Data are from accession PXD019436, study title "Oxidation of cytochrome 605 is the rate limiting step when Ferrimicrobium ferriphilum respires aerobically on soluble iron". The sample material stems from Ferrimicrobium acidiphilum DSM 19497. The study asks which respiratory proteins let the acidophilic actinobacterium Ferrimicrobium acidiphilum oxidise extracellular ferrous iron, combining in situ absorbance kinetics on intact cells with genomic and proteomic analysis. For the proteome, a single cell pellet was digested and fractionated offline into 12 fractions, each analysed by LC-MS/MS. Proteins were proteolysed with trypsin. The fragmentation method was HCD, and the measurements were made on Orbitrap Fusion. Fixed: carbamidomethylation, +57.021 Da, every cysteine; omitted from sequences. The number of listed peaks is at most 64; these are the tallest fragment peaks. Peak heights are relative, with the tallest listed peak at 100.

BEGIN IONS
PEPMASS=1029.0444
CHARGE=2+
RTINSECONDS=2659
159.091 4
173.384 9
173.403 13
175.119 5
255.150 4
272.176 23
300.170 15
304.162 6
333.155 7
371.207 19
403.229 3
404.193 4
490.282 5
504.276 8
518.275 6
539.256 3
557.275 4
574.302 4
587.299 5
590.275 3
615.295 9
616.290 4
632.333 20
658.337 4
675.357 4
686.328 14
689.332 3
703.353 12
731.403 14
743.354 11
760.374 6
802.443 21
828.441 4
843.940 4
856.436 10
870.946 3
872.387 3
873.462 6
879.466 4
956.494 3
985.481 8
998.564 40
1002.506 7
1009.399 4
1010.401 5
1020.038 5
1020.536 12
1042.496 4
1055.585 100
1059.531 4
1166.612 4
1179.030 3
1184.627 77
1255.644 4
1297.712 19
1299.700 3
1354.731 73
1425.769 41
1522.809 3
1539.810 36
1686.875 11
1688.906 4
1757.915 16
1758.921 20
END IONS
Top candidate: WIAFNAGLEGPVAVQTVER
Confidence in the match: 99%
Formula: C94H145N25O27
Calculated mass: 2056.0742 Da
Bond coverage: 15 of 18
Organism: Ferrimicrobium acidiphilum
Measured neutral mass: 2056.074 Da
Peak assignments: immonium W at 159.091; y1 at 175.119; a2 at 272.176; b2 at 300.170; y2 at 304.162; int(AFN) at 333.155; b3 at 371.207; y3 at 403.229; int(AFNA) at 404.193; a4 at 490.282; y4 at 504.276; b4 at 518.275; b5-NH3 at 615.295; y5 at 632.333; a6 at 675.357; b6-NH3 at 686.328; b6 at 703.353; y6 at 731.403; b7-NH3 at 743.354; b7 at 760.374; y7 at 802.443; y16++ at 843.940; b8-NH3 at 856.436; y17-NH3++ at 870.946; b8 at 873.462; y17++ at 879.466; b9-NH3 at 985.481; y9 at 998.564; b9 at 1002.506; parent-H2O++ at 1020.038; parent-NH3++ at 1020.536; b10-NH3 at 1042.496; y10 at 1055.585; b10 at 1059.531; y11-H2O at 1166.612; y11 at 1184.627; b12 at 1255.644; y12 at 1297.712; y13 at 1354.731; y15 at 1539.810; y16 at 1686.875; y17 at 1757.915; y17 isotope at 1758.921